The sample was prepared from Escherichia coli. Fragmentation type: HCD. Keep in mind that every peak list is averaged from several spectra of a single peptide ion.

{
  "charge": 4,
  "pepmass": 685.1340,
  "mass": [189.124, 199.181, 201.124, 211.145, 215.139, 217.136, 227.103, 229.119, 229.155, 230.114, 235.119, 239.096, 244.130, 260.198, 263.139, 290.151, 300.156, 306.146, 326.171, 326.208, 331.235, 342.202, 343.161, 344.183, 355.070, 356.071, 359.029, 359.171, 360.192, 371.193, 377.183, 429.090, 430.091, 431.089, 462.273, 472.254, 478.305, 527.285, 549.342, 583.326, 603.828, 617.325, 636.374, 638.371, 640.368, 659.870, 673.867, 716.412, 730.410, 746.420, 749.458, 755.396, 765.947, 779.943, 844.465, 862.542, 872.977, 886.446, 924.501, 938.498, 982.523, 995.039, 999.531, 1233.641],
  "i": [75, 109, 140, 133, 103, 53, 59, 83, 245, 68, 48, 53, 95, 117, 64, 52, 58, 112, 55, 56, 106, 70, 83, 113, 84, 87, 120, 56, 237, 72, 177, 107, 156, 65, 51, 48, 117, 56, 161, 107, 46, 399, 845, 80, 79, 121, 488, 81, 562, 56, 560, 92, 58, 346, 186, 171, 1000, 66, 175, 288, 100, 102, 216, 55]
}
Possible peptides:
* DRLLMEQLPHLLVEGMLISAFALK (0.99)
Modified residues: none | Molecular formula: C125H209N31O33S2 | Calculated mass: 2736.5071 Da | Cleavages seen: 15 of 23 | Protein: NADH-quinone oxidoreductase subunit F (nuoF, P31979) | Taxon: Escherichia coli
Ions assigned:
- y2, 260.198
- y3, 331.235
- y4, 478.305
- y5, 549.342
- y6, 636.374
- y7, 749.458
- y8, 862.542
- b7, 886.446
- b8, 999.531
- b10, 1233.641
- b10++, 617.325
- b11++, 673.867
- b12++, 730.410
- b13++, 779.943
- b14++, 844.465
- b15++, 872.977
- b16++, 938.498
- b17++, 995.039
- int. IS, 201.124
- int. LP, 211.145
- int. VE, 229.119
- int. PH, 235.119
- int. AFA, 290.151
- int. SAF, 306.146
- int. LVE, 342.202
- int. EQL, 371.193
- int. SAFA, 377.183